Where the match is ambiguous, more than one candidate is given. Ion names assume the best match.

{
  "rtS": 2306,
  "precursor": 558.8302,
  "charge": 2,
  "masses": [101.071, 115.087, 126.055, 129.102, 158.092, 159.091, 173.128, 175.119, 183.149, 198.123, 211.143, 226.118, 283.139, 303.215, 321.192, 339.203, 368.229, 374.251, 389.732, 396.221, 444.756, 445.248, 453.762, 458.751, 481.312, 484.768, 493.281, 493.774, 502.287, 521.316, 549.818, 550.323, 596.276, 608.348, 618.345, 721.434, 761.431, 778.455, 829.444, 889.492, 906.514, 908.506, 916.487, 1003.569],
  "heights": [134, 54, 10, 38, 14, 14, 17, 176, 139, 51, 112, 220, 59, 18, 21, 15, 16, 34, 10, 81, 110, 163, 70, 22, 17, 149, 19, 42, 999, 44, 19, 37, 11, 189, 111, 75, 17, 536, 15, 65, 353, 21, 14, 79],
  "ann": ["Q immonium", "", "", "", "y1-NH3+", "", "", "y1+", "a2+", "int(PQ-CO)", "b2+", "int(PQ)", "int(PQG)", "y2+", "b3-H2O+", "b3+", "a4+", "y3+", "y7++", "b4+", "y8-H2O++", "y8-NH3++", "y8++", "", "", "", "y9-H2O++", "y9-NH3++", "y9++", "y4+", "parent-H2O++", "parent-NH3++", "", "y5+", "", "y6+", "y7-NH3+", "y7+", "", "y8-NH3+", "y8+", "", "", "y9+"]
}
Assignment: LPQGLSFAKR
P(correct): 0.99
Mass error: +0.6 ppm; Explained intensity: 89%; Species: Homo sapiens; Residues the ladder does not order: none

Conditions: Sample from Homo sapiens. Sample conditions: material: ejaculated spermatozoa. The digestion used trypsin. Fragmentation used: HCD.